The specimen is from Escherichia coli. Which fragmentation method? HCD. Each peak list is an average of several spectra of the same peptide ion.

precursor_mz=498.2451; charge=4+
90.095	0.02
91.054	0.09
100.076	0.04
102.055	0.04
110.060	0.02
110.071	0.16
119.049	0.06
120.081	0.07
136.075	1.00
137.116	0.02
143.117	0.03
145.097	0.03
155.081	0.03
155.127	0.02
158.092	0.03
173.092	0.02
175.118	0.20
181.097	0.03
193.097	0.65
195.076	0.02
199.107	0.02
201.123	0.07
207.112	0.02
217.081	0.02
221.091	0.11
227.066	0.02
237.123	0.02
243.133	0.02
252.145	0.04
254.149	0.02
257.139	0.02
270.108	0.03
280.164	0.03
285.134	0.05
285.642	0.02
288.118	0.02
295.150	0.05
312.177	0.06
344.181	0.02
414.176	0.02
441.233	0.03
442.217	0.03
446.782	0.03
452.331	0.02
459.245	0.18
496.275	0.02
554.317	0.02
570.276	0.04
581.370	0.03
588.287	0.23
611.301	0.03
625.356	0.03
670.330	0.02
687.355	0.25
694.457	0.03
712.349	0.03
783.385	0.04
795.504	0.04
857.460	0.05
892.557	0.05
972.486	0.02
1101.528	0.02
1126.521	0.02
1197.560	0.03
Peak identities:
- E immonium, 102.055
- H immonium, 110.071
- F immonium, 120.081
- y1-NH3, 158.092
- y1, 175.118
- b2, 217.081
- y4-H2O²⁺, 285.642
- y2-NH3, 295.150
- y2, 312.177
- y5²⁺, 344.181
- int EFH, 414.176
- y3-H2O, 441.233
- y3-NH3, 442.217
- y3, 459.245
- y4-H2O, 570.276
- y4, 588.287
- y5-NH3, 670.330
- y5, 687.355
- b7-CH4SO, 712.349
- y7, 857.460
- y8, 972.486
- y9, 1101.528
- b11-CH4SO, 1126.521
First choice: TDIEM(+15.99)IGIEDGIVEFHR, very strong
PTMs: oxidation on M5 | Calculated mass: 1988.9513 Da | Protein: Metal-binding protein ZinT (zinT, P76344) | Position in protein: 103-119 | Protein's organism: Escherichia coli | Residues the ladder does not order: T1-D2, I3-I8, G11-I12